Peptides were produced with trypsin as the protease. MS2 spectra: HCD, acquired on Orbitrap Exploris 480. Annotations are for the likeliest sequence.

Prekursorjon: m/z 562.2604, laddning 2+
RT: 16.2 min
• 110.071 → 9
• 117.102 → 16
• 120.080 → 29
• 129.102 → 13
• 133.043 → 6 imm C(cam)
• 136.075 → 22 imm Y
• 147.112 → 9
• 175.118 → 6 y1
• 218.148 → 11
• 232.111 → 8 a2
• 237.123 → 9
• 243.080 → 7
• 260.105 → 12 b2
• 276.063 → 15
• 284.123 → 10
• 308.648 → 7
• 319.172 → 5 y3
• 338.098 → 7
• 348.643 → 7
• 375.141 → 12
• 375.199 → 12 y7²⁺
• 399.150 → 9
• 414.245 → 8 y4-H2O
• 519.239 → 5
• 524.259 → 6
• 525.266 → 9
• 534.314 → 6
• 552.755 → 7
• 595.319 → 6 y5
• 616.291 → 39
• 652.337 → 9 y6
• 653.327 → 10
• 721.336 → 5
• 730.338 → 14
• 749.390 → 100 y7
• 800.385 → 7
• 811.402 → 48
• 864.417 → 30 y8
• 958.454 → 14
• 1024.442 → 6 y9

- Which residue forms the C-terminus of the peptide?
  Residue: arginine (R).

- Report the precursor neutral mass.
  Neutral mass: 1122.506 Da; formula: (m/z − 1.00728) × 2.

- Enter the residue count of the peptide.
  10 residues in total.

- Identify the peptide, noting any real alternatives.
  VC(cam)DPGYIGSR [high]